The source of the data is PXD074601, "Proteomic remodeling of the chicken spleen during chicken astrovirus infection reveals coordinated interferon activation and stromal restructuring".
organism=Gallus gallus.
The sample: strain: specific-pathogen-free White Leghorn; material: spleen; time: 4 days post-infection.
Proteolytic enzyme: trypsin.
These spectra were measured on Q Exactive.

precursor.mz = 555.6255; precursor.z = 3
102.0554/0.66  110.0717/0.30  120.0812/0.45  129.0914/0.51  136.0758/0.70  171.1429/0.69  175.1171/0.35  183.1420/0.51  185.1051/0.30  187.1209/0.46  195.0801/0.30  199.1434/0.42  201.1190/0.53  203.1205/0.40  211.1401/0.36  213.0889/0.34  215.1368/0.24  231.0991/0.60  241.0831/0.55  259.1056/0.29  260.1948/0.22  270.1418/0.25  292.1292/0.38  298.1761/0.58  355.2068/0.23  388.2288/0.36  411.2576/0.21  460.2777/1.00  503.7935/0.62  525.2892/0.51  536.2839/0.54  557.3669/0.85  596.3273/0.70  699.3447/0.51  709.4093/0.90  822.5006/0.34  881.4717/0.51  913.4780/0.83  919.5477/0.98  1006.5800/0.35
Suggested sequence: EEEGTLSPILAHGGVR (99%)
Modified residues: none; Mass error: +1.0 ppm; Backbone bonds with an ion: 8 of 15; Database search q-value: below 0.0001; From protein: AP-1 complex subunit mu-1 (AP1M1, A0A8V1AIF1); Species: Gallus gallus; Residues whose order the peaks leave open: E1-L6, G13-V15
Fragment matches: 102.0554 is a1, 110.0717 is imm. H, 175.1171 is y1, 231.0991 is a2, 241.0831 is b2-H2O, 298.1761 is int. LSP, 355.2068 is y7(2+), 388.2288 is y4, 411.2576 is int. LSPI, 460.2777 is y9(2+), 503.7935 is y10(2+), 525.2892 is y5, 596.3273 is y6, 709.4093 is y7, 822.5006 is y8, 919.5477 is y9, 1006.5800 is y10